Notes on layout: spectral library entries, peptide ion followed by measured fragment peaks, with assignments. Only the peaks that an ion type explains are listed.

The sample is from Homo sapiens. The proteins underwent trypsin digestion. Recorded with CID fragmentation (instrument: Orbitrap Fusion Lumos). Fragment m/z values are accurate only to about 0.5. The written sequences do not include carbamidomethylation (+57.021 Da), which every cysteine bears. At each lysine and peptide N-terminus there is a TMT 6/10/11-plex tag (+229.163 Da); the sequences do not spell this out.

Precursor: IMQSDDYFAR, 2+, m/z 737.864
[315.28,8] = a1, [343.24,16] = b1, [376.19,7] = y3-NH3, [474.21,10] = b2,
[539.33,4] = y4-NH3, [556.25,100] = y4, [557.06,6] = y4 M+1, [602.40,12] = b3,
[671.26,57] = y5, [672.21,4] = y5 M+1, [689.40,7] = b4, [729.07,41] = precursor-H2O^2,
[786.31,9] = y6, [804.43,56] = b5, [873.37,10] = y7, [919.43,100] = b6,
[1001.50,12] = y8, [1082.49,19] = b7, [1132.44,39] = y9, [1133.45,3] = y9 M+1,
[1229.55,15] = b8, [1300.56,17] = b9
Confidence in the match: near certain, 99%

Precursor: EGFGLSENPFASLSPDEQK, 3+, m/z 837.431
[376.24,9] = y1, [423.35,20] = y5^2, [466.86,18] = y6^2, [504.41,10] = y2,
[567.07,8] = y8^2, [580.72,6] = b9^2, [633.41,12] = y3, [654.59,27] = b10^2,
[690.20,72] = b11^2, [724.88,61] = y11^2, [733.62,43] = b12^2 or b5, [748.38,6] = y4,
[781.43,100] = y12^2, [824.88,10] = b14-H2O^2 or b14-NH3^2, [845.48,64] = y5, [846.43,36] = y5 M+1,
[932.43,94] = y6, [933.41,63] = y6 M+1, [949.38,8] = b7, [950.46,6] = b7 M+1,
[1063.46,33] = b8, [1064.47,22] = b8 M+1, [1115.60,5] = y8-NH3, [1132.58,10] = y8,
[1133.56,8] = y8 M+1, [1307.57,4] = b10, [1378.62,10] = b11, [1578.73,5] = b13,
[1665.72,5] = b14
Confidence in the match: near certain, 99%

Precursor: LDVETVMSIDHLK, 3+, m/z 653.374
[313.88,22] = y3^2, [371.24,8] = y4^2, [376.26,100] = y1, [377.27,26] = y1 M+1,
[434.89,13] = b6-H2O^2, [458.25,8] = b2, [471.51,10] = y6^2, [489.36,39] = y2,
[490.34,14] = y2 M+1, [537.00,8] = y7^2, [626.39,20] = y3, [647.67,66] = precursor-H2O^3,
[735.73,42] = b11^2, [741.45,18] = y4, [751.30,12] = y11^2, [769.40,9] = b5-H2O,
[787.36,11] = b5, [792.26,86] = b12^2, [886.52,14] = b6, [941.54,7] = y6,
[1017.51,7] = b7, [1332.68,8] = b10
Confidence in the match: near certain, 99%